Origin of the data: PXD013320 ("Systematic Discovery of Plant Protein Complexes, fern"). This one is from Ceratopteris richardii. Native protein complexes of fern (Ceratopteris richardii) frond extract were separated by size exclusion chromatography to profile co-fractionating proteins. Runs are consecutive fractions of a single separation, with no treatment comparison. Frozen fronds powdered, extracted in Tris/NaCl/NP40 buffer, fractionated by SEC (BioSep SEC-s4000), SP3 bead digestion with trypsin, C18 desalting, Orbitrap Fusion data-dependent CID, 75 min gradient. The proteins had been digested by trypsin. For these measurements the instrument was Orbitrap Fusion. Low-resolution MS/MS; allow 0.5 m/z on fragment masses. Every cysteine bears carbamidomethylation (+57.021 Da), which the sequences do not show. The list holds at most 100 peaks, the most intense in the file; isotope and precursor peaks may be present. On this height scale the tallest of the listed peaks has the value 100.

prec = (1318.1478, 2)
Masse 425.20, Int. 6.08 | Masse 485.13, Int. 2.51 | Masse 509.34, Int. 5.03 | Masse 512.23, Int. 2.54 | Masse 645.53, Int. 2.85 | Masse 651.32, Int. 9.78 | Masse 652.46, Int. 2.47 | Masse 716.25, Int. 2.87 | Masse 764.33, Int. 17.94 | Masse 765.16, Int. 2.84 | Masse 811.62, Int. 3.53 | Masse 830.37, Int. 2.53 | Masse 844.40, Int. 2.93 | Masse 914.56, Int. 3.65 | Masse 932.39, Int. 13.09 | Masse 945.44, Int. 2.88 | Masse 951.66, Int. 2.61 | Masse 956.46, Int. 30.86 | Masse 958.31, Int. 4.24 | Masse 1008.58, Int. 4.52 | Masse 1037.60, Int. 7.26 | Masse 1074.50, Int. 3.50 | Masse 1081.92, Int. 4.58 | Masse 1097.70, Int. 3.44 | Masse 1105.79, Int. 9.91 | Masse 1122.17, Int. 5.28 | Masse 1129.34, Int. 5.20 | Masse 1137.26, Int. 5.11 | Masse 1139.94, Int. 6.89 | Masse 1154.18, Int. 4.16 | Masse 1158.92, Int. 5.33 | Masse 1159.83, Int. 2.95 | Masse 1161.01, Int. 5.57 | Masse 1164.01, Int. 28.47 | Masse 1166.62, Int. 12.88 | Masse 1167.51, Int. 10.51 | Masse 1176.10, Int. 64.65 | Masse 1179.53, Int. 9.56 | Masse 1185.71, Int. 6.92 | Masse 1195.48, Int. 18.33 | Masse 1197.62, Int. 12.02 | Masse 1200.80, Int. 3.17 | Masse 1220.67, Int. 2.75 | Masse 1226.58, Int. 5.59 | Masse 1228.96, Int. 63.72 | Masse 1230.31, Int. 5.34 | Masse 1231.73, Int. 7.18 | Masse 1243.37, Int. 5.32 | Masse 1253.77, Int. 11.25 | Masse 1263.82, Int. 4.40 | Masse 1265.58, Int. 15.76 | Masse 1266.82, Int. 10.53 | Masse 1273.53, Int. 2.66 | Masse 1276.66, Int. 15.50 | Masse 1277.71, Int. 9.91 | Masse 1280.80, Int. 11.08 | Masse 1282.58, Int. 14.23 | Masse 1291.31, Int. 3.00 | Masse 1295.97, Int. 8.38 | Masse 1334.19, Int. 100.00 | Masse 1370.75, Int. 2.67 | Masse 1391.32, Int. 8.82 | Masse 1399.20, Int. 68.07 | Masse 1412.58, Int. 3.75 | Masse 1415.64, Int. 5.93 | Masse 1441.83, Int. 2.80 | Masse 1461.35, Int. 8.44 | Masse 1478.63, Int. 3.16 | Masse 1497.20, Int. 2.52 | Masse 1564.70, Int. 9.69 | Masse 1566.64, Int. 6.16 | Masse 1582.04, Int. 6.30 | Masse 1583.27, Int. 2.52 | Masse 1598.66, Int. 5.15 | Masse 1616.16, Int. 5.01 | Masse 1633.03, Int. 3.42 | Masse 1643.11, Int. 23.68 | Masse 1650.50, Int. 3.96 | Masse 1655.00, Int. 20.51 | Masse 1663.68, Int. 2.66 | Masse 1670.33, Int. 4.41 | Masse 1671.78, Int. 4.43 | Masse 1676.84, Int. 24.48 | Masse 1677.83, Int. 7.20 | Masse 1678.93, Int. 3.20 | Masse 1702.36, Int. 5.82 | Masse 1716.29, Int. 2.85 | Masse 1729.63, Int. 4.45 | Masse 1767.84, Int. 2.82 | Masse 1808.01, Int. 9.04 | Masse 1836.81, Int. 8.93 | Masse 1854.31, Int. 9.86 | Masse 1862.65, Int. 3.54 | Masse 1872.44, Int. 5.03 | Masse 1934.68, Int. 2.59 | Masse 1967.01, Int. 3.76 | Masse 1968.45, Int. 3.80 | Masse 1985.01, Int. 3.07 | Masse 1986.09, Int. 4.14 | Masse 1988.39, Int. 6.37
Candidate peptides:
  EIWPSSEEIAEVVESSVLPEMFK	90%
Modifications: none | Chemical formula: C119H183N25O40S | Share of listed intensity explained: 15% | Bond coverage: 9 of 22 | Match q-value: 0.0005 | Source protein: Aconitate hydratase (KP509_20G029300, A0A8T2SEQ8) | Protein positions: 681-703 | Protein's organism: Ceratopteris richardii | Neutral mass: 2634.281 Da | Residues whose order the peaks leave open: I2-E8, A10-V12, S15-V17, P19-E20, M21-K23
Marked peaks: 425.20 = y3, 651.32 = y5, 652.46 = y5 13C, 764.33 = y6, 765.16 = y6 13C, 932.39 = y8-H2O, 958.31 = b8, 1037.60 = y9, 1166.62 = y10, 1167.51 = y10 13C, 1253.77 = y22²⁺, 1265.58 = y11, 1370.75 = b12, 1564.70 = y14, 1598.66 = b14, 1967.01 = b18-H2O, 1985.01 = b18, 1986.09 = b18 13C